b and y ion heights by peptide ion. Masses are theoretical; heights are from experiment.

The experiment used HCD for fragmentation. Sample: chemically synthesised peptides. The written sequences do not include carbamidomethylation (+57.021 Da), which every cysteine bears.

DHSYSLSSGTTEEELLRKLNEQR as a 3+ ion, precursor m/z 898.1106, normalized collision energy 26
• 175.1190 = 750 = y(1)+
• 253.0931 = 10000 = b(2)+
• 303.1775 = 1250 = y(2)+
• 340.1252 = 3501 = b(3)+
• 503.1885 = 1250 = b(4)+
• 590.2205 = 500 = b(5)+
• 649.8806 = 500 = y(10)++
• 703.3046 = 500 = b(6)+
• 787.4421 = 500 = y(6)+
• 908.4816 = 750 = y(15)++
• 951.9976 = 2000 = y(16)++
• 995.5136 = 4751 = y(17)++
• 1052.0557 = 1500 = y(18)++
• 1095.5717 = 3501 = y(19)++
• 1177.1034 = 3250 = y(20)++
• 1220.6194 = 4500 = y(21)++

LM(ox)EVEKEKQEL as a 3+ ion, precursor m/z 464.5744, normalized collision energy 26
• 132.1019 = 1700 = y(1)+
• 261.1267 = 800 = b(2)+
• 387.7214 = 400 = y(6)++
• 389.2031 = 200 = y(3)+
• 390.1693 = 600 = b(3)+
• 438.2126 = 100 = b(7)++
• 452.2427 = 300 = y(7)++
• 489.2378 = 600 = b(4)+
• 501.7769 = 700 = y(8)++
• 517.2980 = 500 = y(4)+
• 566.2894 = 5898 = b(9)++
• 618.2803 = 200 = b(5)+
• 630.8107 = 2200 = b(10)++
• 639.8159 = 10000 = y(10)++
• 646.3406 = 800 = y(5)+
• 774.4356 = 600 = y(6)+
• 875.4179 = 200 = b(7)+
• 903.4782 = 600 = y(7)+
• 1002.5466 = 300 = y(8)+

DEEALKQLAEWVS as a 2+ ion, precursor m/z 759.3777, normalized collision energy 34
• 106.0499 = 500 = y(1)+
• 205.1183 = 6401 = y(2)+
• 245.0768 = 4700 = b(2)+
• 374.1194 = 3799 = b(3)+
• 391.1976 = 1500 = y(3)+
• 407.7007 = 400 = b(7)++
• 445.1565 = 5698 = b(4)+
• 464.2427 = 900 = b(8)++
• 499.7613 = 1000 = b(9)++
• 520.2402 = 200 = y(4)+
• 558.2406 = 2800 = b(5)+
• 564.2826 = 900 = b(10)++
• 657.3223 = 2400 = b(11)++
• 686.3356 = 900 = b(6)+
• 706.8564 = 700 = b(12)++
• 814.3941 = 2800 = b(7)+
• 832.4199 = 200 = y(7)+
• 927.4782 = 2500 = b(8)+
• 960.5149 = 800 = y(8)+
• 998.5153 = 2400 = b(9)+
• 1073.5990 = 200 = y(9)+
• 1127.5579 = 10000 = b(10)+
• 1313.6372 = 1500 = b(11)+

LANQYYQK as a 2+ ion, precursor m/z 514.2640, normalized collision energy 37
• 147.1128 = 4490 = y(1)+
• 185.1284 = 8164 = b(2)+
• 275.1714 = 5508 = y(2)+
• 299.1714 = 1122 = b(3)+
• 365.1819 = 306 = y(5)++
• 422.2034 = 204 = y(6)++
• 438.2347 = 10000 = y(3)+
• 590.2933 = 204 = b(5)+
• 601.2980 = 5205 = y(4)+
• 729.3566 = 1224 = y(5)+
• 843.3995 = 3572 = y(6)+
• 914.4366 = 3264 = y(7)+

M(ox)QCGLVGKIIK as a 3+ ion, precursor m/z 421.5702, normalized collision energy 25
• 147.1128 = 3101 = y(1)+
• 187.1441 = 200 = y(3)++
• 251.1916 = 300 = y(4)++
• 260.1969 = 1500 = y(2)+
• 276.1013 = 1600 = b(2)+
• 279.7023 = 3401 = y(5)++
• 329.2365 = 3999 = y(6)++
• 373.2809 = 1500 = y(3)+
• 385.7786 = 400 = y(7)++
• 414.2893 = 4900 = y(8)++
• 436.1319 = 500 = b(3)+
• 445.7148 = 200 = b(8)++
• 493.1534 = 4199 = b(4)+
• 494.3046 = 9600 = y(9)++
• 501.3759 = 600 = y(4)+
• 502.2568 = 1000 = b(9)++
• 558.3339 = 1500 = y(10)++
• 558.3973 = 10000 = y(5)+
• 606.2374 = 4700 = b(5)+
• 657.4658 = 4500 = y(6)+
• 705.3058 = 600 = b(6)+
• 762.3273 = 200 = b(7)+
• 770.5499 = 300 = y(7)+
• 827.5713 = 500 = y(8)+
• 890.4222 = 300 = b(8)+
• 1003.5063 = 300 = b(9)+